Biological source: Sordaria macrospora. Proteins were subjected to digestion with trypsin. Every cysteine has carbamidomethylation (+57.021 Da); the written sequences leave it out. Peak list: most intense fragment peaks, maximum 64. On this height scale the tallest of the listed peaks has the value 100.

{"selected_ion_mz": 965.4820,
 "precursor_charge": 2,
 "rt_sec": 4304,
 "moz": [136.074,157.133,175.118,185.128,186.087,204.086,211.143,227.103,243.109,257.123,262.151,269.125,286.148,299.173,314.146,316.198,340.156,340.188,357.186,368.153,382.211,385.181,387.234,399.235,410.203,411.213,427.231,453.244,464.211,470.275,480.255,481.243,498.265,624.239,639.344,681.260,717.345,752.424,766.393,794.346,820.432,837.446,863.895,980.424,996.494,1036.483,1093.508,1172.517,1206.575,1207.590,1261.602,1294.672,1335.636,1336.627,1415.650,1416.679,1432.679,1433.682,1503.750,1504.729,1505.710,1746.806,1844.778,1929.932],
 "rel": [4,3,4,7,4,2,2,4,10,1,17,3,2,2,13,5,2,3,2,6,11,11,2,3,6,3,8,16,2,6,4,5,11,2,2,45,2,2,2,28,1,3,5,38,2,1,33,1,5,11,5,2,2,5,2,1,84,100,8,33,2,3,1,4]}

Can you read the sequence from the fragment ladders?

The precursor has m/z 965.4820 and charge 2+, which gives a neutral mass of 1928.949 Da.

Here is the y series, read from the C-terminus and starting from water plus a proton (19.018):
y1 175.118: +156.100 = R
y2 262.151: +87.033 = S
y4 464.211: +202.060 = perhaps A + M, or D + S (order unknown)
y5 624.239: +160.028 = C(+57.02)
y6 681.260: +57.021 = G
y7 794.346: +113.086 = L/I
y8 980.424: +186.078 = W
y9 1093.508: +113.084 = L/I
y11 1335.636: +242.128 = perhaps E + L/I, or K + N (order unknown)
y12 1432.679: +97.043 = P
From the final y ion to the full peptide (MH+): 497.28 = a gap of unknown composition

b series (read from the N-terminus; start 1.007, a proton):
b2 185.128: +184.121 = perhaps A + L/I (order unknown)
b ion 299.173: +114.045 = possibly N, or G + G
b ion 427.231: +128.058 = Q
b ion 498.265: +71.034 = A
b ion 837.446: +339.181 = a gap of unknown composition

Result: <gap 184.121><gap 114.045>QAP<gap 242.128>LWLGC<gap 202.060>SR, incomplete where a mass is shown. Each L may be isoleucine.

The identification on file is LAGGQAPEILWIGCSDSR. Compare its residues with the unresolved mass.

Gap 184.121 -> LA (184.121)
Gap 114.045 -> GG (114.043)
Gap 242.128 -> EI (242.127)
Gap 202.060 -> SD (202.059)
Total: 1928.941 Da calculated, 1928.949 Da from the precursor.

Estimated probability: 0.99
Fragment annotation: y1 at 175.118 | y2 at 262.151 | y4 at 464.211 | y5 at 624.239 | y6 at 681.260 | y7 at 794.346 | y8 at 980.424 | y9 at 1093.508 | y11 at 1335.636 | y12 at 1432.679 | b2 at 185.128 | b4 at 299.173 | b5 at 427.231 | b6 at 498.265 | b9 at 837.446 | y12-NH3 at 1415.650 | b5-NH3 at 410.203 | b6-H2O at 480.255 | b6-NH3 at 481.243 | a2 at 157.133 | a5 at 399.235 | a6 at 470.275 | int GQ at 186.087 | int PE at 227.103 | int GGQ at 243.109 | int GQA at 257.123 | int AGGQ at 314.146 | int PEI at 340.188 | y12 13C at 1433.682